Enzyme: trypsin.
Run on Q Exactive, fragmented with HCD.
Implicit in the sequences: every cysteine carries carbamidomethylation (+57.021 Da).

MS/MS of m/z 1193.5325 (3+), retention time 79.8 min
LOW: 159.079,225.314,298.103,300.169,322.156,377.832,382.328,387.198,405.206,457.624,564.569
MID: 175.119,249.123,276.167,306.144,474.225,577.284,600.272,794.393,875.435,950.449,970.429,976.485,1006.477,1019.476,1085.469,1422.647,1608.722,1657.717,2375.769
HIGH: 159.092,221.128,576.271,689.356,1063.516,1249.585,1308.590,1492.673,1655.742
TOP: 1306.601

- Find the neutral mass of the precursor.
  3577.576 Da, found by subtracting 1.00728 from the m/z and multiplying the difference by 3.

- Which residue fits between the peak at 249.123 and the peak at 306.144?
  gap=57.021; residue=glycine (G); residue mass=57.021

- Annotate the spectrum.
  1306.601 [y12+], 1492.673 [y13+], 576.271 [y5+], 1063.516 [y9+], 1655.742 [y14+], 1249.585 [y11+], 689.356 [y6+], 221.128 [a2+], 159.092 [imm. W], 276.167 [y2+], 1006.477 [b10+], 875.435 [y7+], 1422.647 [b13+], 976.485 [y8+], 249.123 [b2+], 794.393 [b8+], 1608.722 [b15+], 306.144 [b3+], 175.119 [y1+], 405.206 [y3+], 387.198 [y3-H2O+], 300.169 [int(WL)]

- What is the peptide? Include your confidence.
  - TFGFAGGRPDTWEADESVYWGGESTWLGNETR - very high

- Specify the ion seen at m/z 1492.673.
  The annotation at m/z 1492.673 is y13+, which stands for the last 13 residues (WGGESTWLGNETR), charge 1+.

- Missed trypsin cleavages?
  No missed sites.